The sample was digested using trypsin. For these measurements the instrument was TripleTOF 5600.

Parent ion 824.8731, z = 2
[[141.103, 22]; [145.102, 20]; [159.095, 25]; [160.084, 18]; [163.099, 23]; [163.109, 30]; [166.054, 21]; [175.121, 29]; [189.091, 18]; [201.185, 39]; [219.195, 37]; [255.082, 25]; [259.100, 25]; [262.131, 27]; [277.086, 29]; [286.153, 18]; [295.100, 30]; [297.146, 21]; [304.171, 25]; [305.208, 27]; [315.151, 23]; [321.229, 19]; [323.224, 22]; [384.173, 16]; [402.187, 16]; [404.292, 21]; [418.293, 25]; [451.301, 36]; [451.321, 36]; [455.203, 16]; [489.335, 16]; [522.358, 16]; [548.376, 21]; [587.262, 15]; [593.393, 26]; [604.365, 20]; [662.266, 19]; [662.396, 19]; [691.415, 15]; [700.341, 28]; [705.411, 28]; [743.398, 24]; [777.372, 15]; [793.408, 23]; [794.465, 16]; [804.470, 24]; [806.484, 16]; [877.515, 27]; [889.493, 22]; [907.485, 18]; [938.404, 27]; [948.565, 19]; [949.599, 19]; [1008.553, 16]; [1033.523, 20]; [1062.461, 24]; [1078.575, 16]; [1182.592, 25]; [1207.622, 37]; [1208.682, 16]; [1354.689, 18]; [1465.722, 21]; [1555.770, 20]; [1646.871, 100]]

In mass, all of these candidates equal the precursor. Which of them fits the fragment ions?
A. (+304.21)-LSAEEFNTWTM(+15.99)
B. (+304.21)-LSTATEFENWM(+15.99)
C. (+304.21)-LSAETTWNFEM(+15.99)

C - (+304.21)-LSAETTWNFEM(+15.99).

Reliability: confident, 99%
Fragment assignments:
m/z 1207.622: b8
m/z 295.100: y2
m/z 277.086: y2-H2O
m/z 705.411: b4
m/z 305.208: intact tag
m/z 418.293: b1
m/z 889.493: b6-H2O
m/z 548.376: a3
m/z 166.054: y1
m/z 1465.722: b10-H2O
m/z 1354.689: b9
m/z 907.485: b6
m/z 806.484: b5